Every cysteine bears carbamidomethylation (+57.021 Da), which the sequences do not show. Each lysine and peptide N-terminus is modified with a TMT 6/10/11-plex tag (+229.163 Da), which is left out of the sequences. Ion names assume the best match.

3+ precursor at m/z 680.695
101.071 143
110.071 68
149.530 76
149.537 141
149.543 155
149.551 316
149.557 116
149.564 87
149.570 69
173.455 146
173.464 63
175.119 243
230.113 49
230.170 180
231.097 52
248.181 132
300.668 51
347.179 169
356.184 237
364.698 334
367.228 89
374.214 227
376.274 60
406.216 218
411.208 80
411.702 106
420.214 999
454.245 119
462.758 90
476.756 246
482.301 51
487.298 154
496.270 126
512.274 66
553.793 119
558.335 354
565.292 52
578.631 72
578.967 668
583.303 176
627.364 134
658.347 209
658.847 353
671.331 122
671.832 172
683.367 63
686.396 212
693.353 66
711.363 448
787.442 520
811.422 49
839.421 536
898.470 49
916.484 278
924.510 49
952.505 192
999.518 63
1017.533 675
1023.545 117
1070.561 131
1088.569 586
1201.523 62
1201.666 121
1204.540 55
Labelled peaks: y1 +R 175.12 | y3 +AQ 374.21 | y4 +L 487.30 | y5 +A 558.34 | y6 +Q 686.40 | y7 +T 787.44 | y8 +E 916.48 | y9 +T 1017.53 | y10 +A 1088.57 | b1 +H 367.23 | b2 +E 496.27 | b3 +S 583.30 | b4 +Q 711.36 | b4(2+) 356.18 | b5 +Q 839.42 | b5(2+) 420.21 | b6 +L 952.51 | b6(2+) 476.76 | b7 +A 1023.55 | b7(2+) 512.27 | y8-H2O 898.47 | y9-H2O 999.52 | y10-H2O 1070.56 | b3-H2O 565.29 | b4-H2O 693.35 | b4-H2O(2+) 347.18 | b5-H2O(2+) 411.21 | b5-NH3(2+) 411.70 | b8-H2O(2+) 553.79 | a4 683.37 | a5 811.42 | a6 924.51 | int TQ 230.11 | int TE 231.10 | imm(Q) 101.07 | imm(H) 110.07 | cleaved tag 230.17
Putative IDs:
* HESQQLATETQALAQR, very strong
PTMs: only the fixed ones | Chemical formula: C82[13C]4H143N26[15N]O30 | Share of listed intensity explained: 66% | Bond coverage: 14 of 15 | Protein match: Tektin-4 (TEKT4, Q8WW24) | Location: 67-82 | Organism: Homo sapiens

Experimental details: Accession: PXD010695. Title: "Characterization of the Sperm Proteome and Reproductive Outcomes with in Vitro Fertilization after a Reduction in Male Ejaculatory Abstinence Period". The sample was sourced from Homo sapiens. Recorded for this sample: material: sperm from semen; clinical group: normal. Proteolysis: trypsin. Acquisition details: instrument Orbitrap Fusion, fragmentation HCD.